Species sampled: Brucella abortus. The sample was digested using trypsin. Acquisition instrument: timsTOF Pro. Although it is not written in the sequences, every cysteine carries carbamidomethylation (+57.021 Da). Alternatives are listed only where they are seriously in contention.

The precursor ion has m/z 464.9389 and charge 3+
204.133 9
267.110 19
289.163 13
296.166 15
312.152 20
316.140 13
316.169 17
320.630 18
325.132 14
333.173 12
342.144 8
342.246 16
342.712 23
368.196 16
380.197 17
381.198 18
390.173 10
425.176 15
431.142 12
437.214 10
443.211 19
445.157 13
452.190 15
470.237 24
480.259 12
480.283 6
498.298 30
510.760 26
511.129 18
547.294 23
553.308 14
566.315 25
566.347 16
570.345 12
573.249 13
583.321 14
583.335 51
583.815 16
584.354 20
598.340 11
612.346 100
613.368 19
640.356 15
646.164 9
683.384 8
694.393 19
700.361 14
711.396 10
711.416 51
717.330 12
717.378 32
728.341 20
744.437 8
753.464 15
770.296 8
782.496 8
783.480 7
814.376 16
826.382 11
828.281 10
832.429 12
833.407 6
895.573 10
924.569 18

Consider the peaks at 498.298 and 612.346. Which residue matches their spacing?
Measured gap 114.048 versus residue mass 114.043: a match to asparagine (N).

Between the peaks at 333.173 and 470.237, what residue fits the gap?
Subtraction gives 137.064, which matches the residue mass of histidine (H) (137.059).

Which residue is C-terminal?
Lysine, written K.

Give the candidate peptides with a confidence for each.
LIRDNVVIHEGK (confidence 99%)

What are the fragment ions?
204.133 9 y2+
267.110 19 ?
289.163 13 ?
296.166 15 ?
312.152 20 ?
316.140 13 ?
316.169 17 ?
320.630 18 ?
325.132 14 ?
333.173 12 y3+
342.144 8 ?
342.246 16 ?
342.712 23 ?
368.196 16 ?
380.197 17 ?
381.198 18 ?
390.173 10 ?
425.176 15 ?
431.142 12 ?
437.214 10 int(IHEG)
443.211 19 ?
445.157 13 ?
452.190 15 ?
470.237 24 y4+
480.259 12 ?
480.283 6 ?
498.298 30 b4+
510.760 26 ?
511.129 18 ?
547.294 23 ?
553.308 14 ?
566.315 25 ?
566.347 16 ?
570.345 12 ?
573.249 13 ?
583.321 14 y5+
583.335 51 ?
583.815 16 y10++
584.354 20 ?
598.340 11 ?
612.346 100 b5+
613.368 19 ?
640.356 15 y11++
646.164 9 ?
683.384 8 ?
694.393 19 b6-NH3+
700.361 14 ?
711.396 10 ?
711.416 51 b6+
717.330 12 ?
717.378 32 ?
728.341 20 ?
744.437 8 ?
753.464 15 ?
770.296 8 ?
782.496 8 ?
783.480 7 ?
814.376 16 ?
826.382 11 ?
828.281 10 ?
832.429 12 ?
833.407 6 ?
895.573 10 ?
924.569 18 ?

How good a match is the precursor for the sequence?
Compared with the calculated m/z (464.9368), the error amounts to +4.6 ppm.

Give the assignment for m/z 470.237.
The ion at m/z 470.237 is y4+, corresponding to the last 4 residues (HEGK), charge 1+.